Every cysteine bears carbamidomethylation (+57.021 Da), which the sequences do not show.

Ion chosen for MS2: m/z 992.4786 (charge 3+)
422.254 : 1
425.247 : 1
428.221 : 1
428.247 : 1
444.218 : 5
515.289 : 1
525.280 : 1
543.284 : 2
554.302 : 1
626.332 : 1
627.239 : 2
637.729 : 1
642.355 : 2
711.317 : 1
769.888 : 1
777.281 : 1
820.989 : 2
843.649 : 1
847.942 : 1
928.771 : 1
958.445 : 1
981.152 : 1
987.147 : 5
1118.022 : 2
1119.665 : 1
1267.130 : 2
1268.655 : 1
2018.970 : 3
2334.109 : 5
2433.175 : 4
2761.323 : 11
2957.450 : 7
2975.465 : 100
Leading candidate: TINDVVVSESNHELASSSPSEFEKNQK
P(correct): 60%
Measured neutral mass: 2974.414 Da
Fragment assignments:
| m/z | ion |
|---|---|
| 2018.970 | y_18 |
| 1118.022 | y_20(2+) +SE |
| 2334.109 | y_21 +V |
| 2433.175 | y_22 +V |
| 2761.323 | y_25 +NDV |
| 444.218 | b_4 |
| 543.284 | b_5 +V |
| 642.355 | b_6 +V |
| 525.280 | b_5-18 |
| 515.289 | a_5 |
| 2975.465 | prec |

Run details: This sample is of Arabidopsis thaliana origin. Enzymatic digestion was performed using trypsin. Note that the data were acquired on timsTOF Pro with CID fragmentation.